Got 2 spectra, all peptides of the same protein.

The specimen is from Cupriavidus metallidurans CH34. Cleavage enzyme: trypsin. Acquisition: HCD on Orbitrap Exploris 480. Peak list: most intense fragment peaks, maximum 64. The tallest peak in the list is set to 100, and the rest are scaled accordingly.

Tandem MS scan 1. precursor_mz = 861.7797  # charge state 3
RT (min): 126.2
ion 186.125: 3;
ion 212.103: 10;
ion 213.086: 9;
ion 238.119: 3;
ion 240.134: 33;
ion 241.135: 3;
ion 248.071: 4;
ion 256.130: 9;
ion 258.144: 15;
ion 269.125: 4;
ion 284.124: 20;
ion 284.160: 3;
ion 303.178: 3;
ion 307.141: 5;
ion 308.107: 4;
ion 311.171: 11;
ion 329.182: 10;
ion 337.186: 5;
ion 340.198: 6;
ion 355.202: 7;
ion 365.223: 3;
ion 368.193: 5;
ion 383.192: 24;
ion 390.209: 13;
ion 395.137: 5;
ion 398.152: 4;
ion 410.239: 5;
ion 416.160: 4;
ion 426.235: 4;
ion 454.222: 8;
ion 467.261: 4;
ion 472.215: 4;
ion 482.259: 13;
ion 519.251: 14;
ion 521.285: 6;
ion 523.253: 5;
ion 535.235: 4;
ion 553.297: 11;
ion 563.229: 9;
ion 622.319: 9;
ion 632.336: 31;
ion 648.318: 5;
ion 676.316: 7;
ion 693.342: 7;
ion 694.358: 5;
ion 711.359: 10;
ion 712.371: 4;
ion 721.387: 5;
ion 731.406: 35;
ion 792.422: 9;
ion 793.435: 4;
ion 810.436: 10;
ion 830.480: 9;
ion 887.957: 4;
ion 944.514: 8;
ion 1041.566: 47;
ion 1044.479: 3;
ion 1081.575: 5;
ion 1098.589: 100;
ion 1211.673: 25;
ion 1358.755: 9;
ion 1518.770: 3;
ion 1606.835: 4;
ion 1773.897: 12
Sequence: ASVAPDAVVPASC[+57.0215]FIGPNVVIESGAR (prob. 98%)
Interpreted peaks:
- int PN, 212.10
- int PD, 213.09
- int PAS-H2O, 238.12
- b3-H2O, 240.13
- b3-H2O iso1, 241.14
- int SC[+57.0215], 248.07
- int PAS, 256.13
- b3, 258.14
- int GPN, 269.13
- int APD, 284.12
- y3, 303.18
- int C[+57.0215]F, 308.11
- b4-H2O, 311.17
- b4, 329.18
- int GPNV, 368.19
- int VAPD, 383.19
- y4, 390.21
- int SC[+57.0215]F, 395.14
- int PNVV, 410.24
- int PASC[+57.0215], 416.16
- b5, 426.24
- int PDAVV, 482.26
- y5, 519.25
- y10++, 521.29
- b6-H2O, 523.25
- int PASC[+57.0215]F, 563.23
- y6, 632.34
- int PASC[+57.0215]FI, 676.32
- b8, 711.36
- y7, 731.41
- b9-H2O, 792.42
- b9, 810.44
- y8, 830.48
- y9, 944.51
- y10, 1041.57
- y11-NH3, 1081.58
- y11, 1098.59
- y12, 1211.67
- y13, 1358.76
- y14, 1518.77
- y17, 1773.90

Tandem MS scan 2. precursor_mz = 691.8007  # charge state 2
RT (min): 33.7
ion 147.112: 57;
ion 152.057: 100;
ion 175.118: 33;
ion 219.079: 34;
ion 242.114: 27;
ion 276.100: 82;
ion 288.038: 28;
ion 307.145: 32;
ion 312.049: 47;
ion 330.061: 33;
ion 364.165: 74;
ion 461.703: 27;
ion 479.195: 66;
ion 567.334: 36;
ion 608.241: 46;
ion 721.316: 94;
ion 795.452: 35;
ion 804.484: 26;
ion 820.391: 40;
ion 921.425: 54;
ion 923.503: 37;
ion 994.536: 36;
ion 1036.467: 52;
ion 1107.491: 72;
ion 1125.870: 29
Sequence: GAM[+15.9949]ADTVIEDGC[+57.0215]K (prob. 99%)
Interpreted peaks:
- y1, 147.11
- int AM[+15.9949], 219.08
- b3, 276.10
- y2, 307.15
- y3, 364.17
- y4, 479.20
- y5, 608.24
- y6, 721.32
- y7, 820.39
- y8, 921.43
- y9, 1036.47
- y10, 1107.49

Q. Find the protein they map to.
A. UDP-3-O-acylglucosamine N-acyltransferase (lpxD, Q1LNE8).

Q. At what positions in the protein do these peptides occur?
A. ASVAPDAVVPASCFIGPNVVIESGAR (113-138), GAMADTVIEDGCK (231-243).

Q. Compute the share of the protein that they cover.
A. Coverage 11% (39/369 residues).